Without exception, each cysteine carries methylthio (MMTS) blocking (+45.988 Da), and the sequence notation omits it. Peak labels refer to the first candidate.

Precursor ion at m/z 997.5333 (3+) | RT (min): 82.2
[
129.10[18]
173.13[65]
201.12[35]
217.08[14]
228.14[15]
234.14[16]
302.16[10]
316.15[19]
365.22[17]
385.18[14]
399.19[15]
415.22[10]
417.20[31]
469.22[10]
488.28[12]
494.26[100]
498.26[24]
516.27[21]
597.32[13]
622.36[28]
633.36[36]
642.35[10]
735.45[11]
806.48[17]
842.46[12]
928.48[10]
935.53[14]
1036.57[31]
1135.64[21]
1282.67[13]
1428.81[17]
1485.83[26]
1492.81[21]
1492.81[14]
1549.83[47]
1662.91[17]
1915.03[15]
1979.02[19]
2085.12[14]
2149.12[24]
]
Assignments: 234.14 [y2+], 494.26 [y4+], 622.36 [y5+], 735.45 [y6+], 806.48 [y7+], 935.53 [y8+], 1036.57 [y9+], 1135.64 [y10+], 1282.67 [y11+], 1492.81 [y13+], 1549.83 [y14+], 1662.91 [y15+], 1979.02 [y19+], 2149.12 [y21+], 201.12 [b2+], 417.20 [b4+], 516.27 [b5+], 842.46 [b8+], 1428.81 [y13-CH4SO+], 1485.83 [y14-CH4SO+], 1915.03 [y19-CH4SO+], 2085.12 [y21-CH4SO+], 399.19 [b4-H2O+], 498.26 [b5-H2O+], 597.32 [b6-H2O+], 173.13 [a2+], 228.14 [NI internal]
Peptide: SITDVVNIGIGGSDLGPLM[Oxidation]VTEALKPYSK, almost certain
Chemical formula: C132H220N32O44S; Theoretical neutral mass: 2989.5682 Da; Intensity explained: 78%; Bonds covered: 17 of 28; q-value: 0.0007; Neutral mass: 2989.578 Da

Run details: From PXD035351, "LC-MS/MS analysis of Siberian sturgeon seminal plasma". organism=Acipenser baerii. Seminal plasma by double centrifugation, 3 kDa concentration; TCEP reduction, MMTS alkylation, trypsin digestion, HLB desalting; Evosep One with C18 column, Orbitrap Exploris 480 DDA HCD, four MS1 ranges (350-600, 600-800, 800-1400, 350-1400 m/z). Experimental condition: material: seminal plasma; treatment: LH-RH injection. Proteins were digested with trypsin. These spectra were measured on Orbitrap Exploris 480.